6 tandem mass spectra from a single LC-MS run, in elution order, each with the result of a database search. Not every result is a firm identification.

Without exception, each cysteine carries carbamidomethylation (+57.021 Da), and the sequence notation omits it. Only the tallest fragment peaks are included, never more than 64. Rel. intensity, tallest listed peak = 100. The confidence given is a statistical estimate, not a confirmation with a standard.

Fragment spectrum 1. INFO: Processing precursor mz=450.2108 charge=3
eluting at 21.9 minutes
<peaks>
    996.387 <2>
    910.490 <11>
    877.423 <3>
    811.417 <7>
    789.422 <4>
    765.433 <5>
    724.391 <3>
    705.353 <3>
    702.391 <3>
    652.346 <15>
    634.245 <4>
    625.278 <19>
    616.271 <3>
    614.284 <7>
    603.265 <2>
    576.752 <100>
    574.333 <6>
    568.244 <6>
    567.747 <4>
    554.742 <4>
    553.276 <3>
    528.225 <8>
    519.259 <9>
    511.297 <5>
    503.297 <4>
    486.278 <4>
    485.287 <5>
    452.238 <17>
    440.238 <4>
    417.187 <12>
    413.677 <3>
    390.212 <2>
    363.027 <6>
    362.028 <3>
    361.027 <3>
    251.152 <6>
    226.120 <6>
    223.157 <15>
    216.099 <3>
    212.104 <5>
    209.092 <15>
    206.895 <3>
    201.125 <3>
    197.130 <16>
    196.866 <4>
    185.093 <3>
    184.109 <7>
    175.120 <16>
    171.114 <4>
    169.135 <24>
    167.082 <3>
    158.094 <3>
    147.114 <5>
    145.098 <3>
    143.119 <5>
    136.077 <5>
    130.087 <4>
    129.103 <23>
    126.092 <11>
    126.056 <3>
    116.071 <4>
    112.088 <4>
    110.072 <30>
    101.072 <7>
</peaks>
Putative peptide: VPPNTPSDEQSR, carrying a sodium ion in place of a proton (+21.982 Da) at an undetermined site, 90%
Neutral mass: 1347.611 Da
Ion assignments:
101.072	immonium Q
112.088	immonium R-NH3
158.094	y1-NH3
169.135	a2
175.120	y1
197.130	b2
390.212	y3
417.187	y11+++
519.259	y4
528.225	y9++
567.747	y10-H2O++
568.244	y10-NH3++
576.752	y10++
616.271	y11-H2O++
625.278	y11++
634.245	internal PNTPSD(+21.98)

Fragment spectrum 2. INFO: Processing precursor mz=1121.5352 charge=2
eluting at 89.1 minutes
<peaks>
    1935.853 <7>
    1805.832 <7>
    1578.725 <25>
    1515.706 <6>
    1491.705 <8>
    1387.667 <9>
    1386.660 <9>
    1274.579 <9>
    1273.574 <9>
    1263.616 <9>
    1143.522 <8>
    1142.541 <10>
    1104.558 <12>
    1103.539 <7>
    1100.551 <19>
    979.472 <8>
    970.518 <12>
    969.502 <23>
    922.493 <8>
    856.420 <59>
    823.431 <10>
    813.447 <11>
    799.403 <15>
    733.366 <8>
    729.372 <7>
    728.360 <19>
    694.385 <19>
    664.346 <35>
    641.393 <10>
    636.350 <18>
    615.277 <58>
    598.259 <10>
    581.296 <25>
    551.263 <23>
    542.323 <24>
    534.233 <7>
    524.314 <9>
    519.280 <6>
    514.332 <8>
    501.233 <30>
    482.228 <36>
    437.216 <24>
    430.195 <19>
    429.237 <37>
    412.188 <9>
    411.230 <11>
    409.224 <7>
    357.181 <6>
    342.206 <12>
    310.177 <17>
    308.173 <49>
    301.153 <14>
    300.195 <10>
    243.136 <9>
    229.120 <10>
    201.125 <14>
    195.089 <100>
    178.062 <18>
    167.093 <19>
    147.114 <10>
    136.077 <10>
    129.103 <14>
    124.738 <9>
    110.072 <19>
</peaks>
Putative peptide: GHLENISNNYMIGAINAEN(-17.03)GK, 75%
Neutral mass: 2241.056 Da
Ion assignments:
110.072	immonium H
129.103	y1-H2O
136.077	immonium Y
147.114	y1
167.093	a2
195.089	b2
201.125	internal IS
243.136	internal LE
301.153	y3
308.173	b3
357.181	internal LEN
409.224	a4
412.188	y4-H2O
430.195	y4
437.216	b4
501.233	y5
534.233	b5-NH3
551.263	b5
598.259	y6-NH3
615.277	y6
636.350	a6
664.346	b6
728.360	y7
733.366	b7-H2O
799.403	y8
856.420	y9
969.502	y10
979.472	b9
1100.551	y11
1142.541	b10
1263.616	y12
1273.574	b11
1274.579	b11 iso1
1386.660	b12
1387.667	b12 iso1
1491.705	y14
1578.725	y15
1805.832	y17

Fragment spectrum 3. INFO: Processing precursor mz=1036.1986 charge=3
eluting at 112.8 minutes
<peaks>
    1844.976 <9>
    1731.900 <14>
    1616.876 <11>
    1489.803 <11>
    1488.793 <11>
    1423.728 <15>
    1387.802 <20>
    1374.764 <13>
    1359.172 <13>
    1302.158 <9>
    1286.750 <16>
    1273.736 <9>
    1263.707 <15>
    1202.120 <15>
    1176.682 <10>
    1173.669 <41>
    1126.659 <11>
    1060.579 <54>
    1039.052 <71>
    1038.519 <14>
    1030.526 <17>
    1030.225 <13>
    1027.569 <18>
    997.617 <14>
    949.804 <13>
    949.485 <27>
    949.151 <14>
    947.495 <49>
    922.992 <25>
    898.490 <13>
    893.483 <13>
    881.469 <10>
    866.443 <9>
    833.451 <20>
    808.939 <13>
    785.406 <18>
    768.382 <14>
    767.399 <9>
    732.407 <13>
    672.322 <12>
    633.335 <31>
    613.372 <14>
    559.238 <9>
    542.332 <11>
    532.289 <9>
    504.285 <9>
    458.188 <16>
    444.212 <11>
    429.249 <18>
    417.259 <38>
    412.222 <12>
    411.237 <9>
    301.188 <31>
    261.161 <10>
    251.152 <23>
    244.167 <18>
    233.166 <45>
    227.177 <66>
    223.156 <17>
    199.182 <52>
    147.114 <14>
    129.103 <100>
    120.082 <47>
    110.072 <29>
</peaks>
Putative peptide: FIKDEASQFNSVNHNTFEGTLLAIQGPK picked at isotope +1, 60% or FIKDEASQFNSVNHN(+0.98)TFEGTLLAIQGPK, 25% or FIKDEASQFNSVN(+0.98)HNTFEGTLLAIQGPK, 5%
The 1 Da shift has two readings: isotope or deamidation.
Neutral mass: 3105.574 Da (M+1 peak)
Ion assignments for the leading candidate:
110.072	immonium H
120.082	immonium F
129.103	y1-H2O
147.114	y1
233.166	a2
244.167	y2
261.161	b2
301.188	y3
411.237	y4-H2O
412.222	y4-NH3
429.249	y4
444.212	internal KDEA
504.285	b4
542.332	y5
613.372	y6
633.335	b5
949.151	y26+++
949.485	y26+++ iso1
997.617	y10
1126.659	y11
1273.736	y12
1359.172	y25++
1374.764	y13
1488.793	y14
1489.803	y14 iso1

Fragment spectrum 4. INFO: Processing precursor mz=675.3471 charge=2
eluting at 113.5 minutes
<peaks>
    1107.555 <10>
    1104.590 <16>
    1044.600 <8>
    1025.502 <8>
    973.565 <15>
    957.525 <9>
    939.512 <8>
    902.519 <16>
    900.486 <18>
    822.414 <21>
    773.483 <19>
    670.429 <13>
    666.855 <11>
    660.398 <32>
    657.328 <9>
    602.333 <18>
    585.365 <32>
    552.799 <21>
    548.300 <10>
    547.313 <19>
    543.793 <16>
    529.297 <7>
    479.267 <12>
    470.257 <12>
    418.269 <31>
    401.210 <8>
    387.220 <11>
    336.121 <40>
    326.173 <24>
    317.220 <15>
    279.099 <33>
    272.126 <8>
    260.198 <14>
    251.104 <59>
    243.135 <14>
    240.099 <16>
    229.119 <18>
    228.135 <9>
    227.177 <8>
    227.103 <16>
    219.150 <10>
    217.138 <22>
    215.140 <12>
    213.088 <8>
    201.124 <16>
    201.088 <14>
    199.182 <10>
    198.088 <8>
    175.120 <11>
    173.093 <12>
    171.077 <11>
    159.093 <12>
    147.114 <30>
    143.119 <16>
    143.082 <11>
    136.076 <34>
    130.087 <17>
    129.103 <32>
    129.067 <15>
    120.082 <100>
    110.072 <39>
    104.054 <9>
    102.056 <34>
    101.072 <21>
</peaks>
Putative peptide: DYGIWEPEVIK picked at isotope +1, 99%
Formula: C64H93N13O19; Calculated mass: 1347.6711 Da; Explained intensity: 32%; Cleavages seen: 6 of 10; Neutral mass: 1348.680 Da (M+1 peak)
Ion assignments:
102.056	immonium E
129.103	y1-H2O
130.087	y1-NH3
136.076	immonium Y
147.114	y1
159.093	immonium W
251.104	a2
260.198	y2
279.099	b2
326.173	internal PEV
336.121	b3
585.365	y5
900.486	y7

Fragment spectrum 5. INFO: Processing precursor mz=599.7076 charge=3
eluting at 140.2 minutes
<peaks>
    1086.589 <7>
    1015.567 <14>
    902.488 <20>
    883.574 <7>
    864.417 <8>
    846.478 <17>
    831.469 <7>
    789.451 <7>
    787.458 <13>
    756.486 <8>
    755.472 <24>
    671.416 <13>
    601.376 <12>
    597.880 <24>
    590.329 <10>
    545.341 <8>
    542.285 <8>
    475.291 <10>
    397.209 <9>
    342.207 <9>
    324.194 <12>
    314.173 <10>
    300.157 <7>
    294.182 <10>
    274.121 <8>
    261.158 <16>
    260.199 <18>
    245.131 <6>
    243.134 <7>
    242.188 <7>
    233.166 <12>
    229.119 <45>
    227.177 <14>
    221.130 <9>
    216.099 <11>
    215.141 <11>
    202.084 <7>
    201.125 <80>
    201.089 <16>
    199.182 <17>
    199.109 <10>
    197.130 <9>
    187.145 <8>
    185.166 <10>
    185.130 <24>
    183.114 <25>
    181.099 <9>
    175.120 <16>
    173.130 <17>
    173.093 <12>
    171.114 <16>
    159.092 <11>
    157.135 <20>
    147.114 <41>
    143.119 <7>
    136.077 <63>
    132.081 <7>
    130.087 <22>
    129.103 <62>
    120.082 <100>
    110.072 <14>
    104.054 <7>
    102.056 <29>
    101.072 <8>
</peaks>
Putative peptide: EVLLFPTLKPDALVLK picked at isotope +1, 99%
Formula: C87H146N18O22; Calculated mass: 1795.0859 Da; Explained intensity: 46%; Cleavages seen: 8 of 15; Neutral mass: 1796.101 Da (M+1 peak)
Ion assignments:
102.056	a1
120.082	immonium F
129.103	y1-H2O
130.087	y1-NH3
147.114	y1
201.125	a2
229.119	b2
242.188	y2-H2O
260.199	y2
300.157	internal DAL
324.194	b3-H2O
342.207	b3
397.209	internal PDAL
597.880	y11++
671.416	y12++
755.472	y7
883.574	y8

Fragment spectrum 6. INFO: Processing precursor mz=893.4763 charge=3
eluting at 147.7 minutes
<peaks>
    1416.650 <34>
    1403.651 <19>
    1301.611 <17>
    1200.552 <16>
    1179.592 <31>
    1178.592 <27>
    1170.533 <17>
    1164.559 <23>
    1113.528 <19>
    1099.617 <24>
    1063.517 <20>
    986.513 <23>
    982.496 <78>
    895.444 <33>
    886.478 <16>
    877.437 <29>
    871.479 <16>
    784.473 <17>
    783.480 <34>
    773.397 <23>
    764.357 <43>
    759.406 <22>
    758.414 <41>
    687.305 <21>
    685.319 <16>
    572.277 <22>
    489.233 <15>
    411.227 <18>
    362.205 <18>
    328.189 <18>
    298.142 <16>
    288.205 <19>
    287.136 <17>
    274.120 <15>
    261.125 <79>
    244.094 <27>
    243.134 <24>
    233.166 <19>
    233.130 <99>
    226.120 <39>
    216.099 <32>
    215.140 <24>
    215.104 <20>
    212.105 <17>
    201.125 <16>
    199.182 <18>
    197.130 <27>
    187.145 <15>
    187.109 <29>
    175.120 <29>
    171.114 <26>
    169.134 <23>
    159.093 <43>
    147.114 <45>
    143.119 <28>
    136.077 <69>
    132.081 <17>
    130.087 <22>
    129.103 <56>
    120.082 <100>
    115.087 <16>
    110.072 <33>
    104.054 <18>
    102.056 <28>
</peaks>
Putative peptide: EAGAEQVQIDEPVLVLDLPEAVQSK picked at isotope +1, 90%
Formula: C117H193N29O42; Calculated mass: 2676.3858 Da; Explained intensity: 17%; Cleavages seen: 8 of 24; Neutral mass: 2677.407 Da (M+1 peak)
Ion assignments:
102.056	a1
129.103	y1-H2O
130.087	y1-NH3
147.114	y1
362.205	y3
685.319	b7
758.414	y7
871.479	y8
986.513	y9
1099.617	y10
1170.533	b11

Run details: Species sampled: Candida albicans. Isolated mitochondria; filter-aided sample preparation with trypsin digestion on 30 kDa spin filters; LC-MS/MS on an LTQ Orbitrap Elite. Sample details: material: isolated mitochondria; extract: FASP trypsin digest. Cleaved with trypsin. For these measurements the instrument was LTQ Orbitrap Elite and fragmentation was done by HCD.